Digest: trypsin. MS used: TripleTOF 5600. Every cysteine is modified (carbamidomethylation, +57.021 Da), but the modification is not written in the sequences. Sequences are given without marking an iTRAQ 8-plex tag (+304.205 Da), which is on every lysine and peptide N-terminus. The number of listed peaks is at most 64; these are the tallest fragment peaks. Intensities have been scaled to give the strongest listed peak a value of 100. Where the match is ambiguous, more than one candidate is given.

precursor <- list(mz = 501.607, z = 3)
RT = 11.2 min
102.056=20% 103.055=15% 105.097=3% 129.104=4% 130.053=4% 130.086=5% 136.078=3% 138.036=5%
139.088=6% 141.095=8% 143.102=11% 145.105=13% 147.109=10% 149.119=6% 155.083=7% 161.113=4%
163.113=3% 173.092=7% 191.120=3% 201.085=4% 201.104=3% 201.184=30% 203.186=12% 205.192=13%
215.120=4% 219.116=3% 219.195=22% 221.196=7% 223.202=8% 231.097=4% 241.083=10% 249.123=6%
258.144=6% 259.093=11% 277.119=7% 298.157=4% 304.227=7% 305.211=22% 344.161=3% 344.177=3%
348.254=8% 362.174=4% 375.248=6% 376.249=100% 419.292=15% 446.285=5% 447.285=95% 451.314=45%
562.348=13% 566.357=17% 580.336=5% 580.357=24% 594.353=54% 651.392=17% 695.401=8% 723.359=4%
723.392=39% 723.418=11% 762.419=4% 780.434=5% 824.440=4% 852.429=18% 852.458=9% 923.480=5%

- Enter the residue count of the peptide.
  Number of residues: 8.

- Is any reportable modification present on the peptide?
  No, nothing to report.

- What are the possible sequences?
  AAFEEAEK, probability 0.99

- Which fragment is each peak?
  y1 +K (451.314), y2 +E (580.357), y3 +A (651.392), y4 +E (780.434), b1 +A (376.249), b2 +A (447.285), b3 +F (594.353), b4 +E (723.392), b5 +E (852.429), b6 +A (923.480), y2-H2O (562.348), y4-H2O (762.419), a1 (348.254), a2 (419.292), a3 (566.357), a4 (695.401), a5 (824.440), int. EA-CO (173.092), int. EA (201.085), int. EE-CO (231.097), int. EE (259.093), whole tag (305.211)

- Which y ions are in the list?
  y1, y2, y3 and y4.

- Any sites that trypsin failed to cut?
  The peptide contains none.

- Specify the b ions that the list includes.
  b1, b2, b3, b4, b5 and b6.

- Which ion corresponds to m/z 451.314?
  The m/z 451.314 peak is y1, meaning the last residue (K), charge 1+.